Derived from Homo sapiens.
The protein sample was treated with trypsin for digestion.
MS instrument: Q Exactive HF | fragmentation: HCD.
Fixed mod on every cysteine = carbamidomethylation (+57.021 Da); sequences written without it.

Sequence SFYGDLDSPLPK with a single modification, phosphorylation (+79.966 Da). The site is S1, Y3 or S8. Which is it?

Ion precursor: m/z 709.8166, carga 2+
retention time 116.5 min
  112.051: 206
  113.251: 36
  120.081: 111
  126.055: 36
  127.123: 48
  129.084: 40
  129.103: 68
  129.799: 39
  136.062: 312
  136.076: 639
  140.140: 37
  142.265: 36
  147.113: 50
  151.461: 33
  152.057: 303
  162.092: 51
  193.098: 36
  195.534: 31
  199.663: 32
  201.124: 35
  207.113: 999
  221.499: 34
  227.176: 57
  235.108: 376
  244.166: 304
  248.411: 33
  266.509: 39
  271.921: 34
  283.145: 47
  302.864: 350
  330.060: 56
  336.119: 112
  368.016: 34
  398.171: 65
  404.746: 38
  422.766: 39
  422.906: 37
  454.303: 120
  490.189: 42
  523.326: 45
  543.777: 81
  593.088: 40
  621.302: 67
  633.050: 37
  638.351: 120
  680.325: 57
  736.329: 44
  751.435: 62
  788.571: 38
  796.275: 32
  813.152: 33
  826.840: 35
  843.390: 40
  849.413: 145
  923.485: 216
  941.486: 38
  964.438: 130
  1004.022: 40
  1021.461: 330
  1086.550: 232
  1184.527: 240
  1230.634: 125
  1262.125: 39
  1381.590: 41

y7 at 849.413, y8 at 964.438 and y9 at 1021.461 can be matched with the modification on S8, but not with it on Y3. The signal assigned to b2 at 235.108, y9 at 1021.461 and y10 at 1184.527 is compatible with S8 and not with S1. S8 carries the modification: SFYGDLDS[Phospho]PLPK.

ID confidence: 99%
Explained peaks:
120.081: Imm-F
129.103: y1-18
136.076: Imm-Y
147.113: y1
207.113: a2
235.108: b2
244.166: y2
336.119: YGD internal
398.171: b3
454.303: y4
523.326: y5-98
543.777: y10-98(2+)
621.302: y5
638.351: y6-98
736.329: y6
751.435: y7-98
849.413: y7
923.485: y9-98
964.438: y8
1021.461: y9
1086.550: y10-98
1184.527: y10